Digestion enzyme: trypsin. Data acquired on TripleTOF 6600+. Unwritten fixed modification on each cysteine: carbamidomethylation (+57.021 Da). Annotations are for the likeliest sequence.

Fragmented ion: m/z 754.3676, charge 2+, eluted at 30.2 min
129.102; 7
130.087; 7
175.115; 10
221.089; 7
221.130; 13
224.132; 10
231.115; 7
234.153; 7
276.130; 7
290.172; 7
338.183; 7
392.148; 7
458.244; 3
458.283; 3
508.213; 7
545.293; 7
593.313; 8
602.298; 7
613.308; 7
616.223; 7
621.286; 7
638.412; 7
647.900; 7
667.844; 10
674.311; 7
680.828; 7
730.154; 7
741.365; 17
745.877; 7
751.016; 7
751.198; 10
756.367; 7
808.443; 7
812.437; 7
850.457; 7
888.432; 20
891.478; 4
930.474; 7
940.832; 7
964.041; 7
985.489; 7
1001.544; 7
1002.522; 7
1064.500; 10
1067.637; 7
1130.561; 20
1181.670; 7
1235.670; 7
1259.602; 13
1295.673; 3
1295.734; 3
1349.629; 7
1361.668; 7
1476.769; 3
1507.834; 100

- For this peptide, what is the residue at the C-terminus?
  It is arginine (R).

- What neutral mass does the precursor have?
  1506.721 Da, found by subtracting 1.00728 from the m/z and multiplying the difference by 2.

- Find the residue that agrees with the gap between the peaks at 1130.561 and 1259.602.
  For a gap of 129.041, the match is glutamate (E), with residue mass 129.043.

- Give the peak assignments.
  a2 221.130
b2-H2O 231.115
y2 338.183
y4 613.308
y10^2+ 680.828
y5 741.365
y6 888.432
y8 1130.561
y9 1259.602

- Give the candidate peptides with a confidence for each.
  FTEEIFQQFYR
Match probability: 0.99

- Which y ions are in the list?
  y2, y4, y5, y6, y8, y9 and y10.

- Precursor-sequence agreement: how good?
  The calculated value is m/z 754.3644, and the resulting error is +4.2 ppm.